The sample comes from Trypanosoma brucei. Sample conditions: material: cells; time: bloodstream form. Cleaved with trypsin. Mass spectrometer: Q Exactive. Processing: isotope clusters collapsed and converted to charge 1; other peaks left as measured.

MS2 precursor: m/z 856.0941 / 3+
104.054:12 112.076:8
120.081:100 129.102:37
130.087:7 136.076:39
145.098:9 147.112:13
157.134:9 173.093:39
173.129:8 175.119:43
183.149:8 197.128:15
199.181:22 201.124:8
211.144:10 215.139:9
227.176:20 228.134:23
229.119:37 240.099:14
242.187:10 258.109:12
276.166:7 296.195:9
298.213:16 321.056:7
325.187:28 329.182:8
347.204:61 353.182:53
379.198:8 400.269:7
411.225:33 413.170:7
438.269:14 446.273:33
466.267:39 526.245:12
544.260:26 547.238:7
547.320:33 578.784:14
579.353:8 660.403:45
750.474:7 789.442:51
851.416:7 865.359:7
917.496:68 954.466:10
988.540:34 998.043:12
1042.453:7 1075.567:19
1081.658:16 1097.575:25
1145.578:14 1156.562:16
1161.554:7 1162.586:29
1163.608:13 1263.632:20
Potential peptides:
  IDLSDPVVDMAFTSSAQELTVATR - very strong, 99%
Monoisotopic mass: 2565.2632 Da; Matched intensity: 61%; Backbone bonds with an ion: 16 of 23; Residues the ladder does not order: I1-D2, L3-D5, P6-D9, M10-A11
Assignments:
y1 175.119
y2 276.166
y3 347.204
y4 446.273
y5 547.320
y6 660.403
y7 789.442
y8 917.496
y9 988.540
y10 1075.567
y11 1162.586
y12 1263.632
b2 229.119
b5 544.260
b9 954.466
b11 1156.562
y11-NH3 1145.578
b4-H2O 411.225
b5-H2O 526.245
a2 201.124
int. AT-CO 145.098
int. AT 173.093
int. PV 197.128
int. LT 215.139
int. QE-H2O 240.099
int. QE 258.109
int. PVV 296.195
immonium M 104.054
immonium F 120.081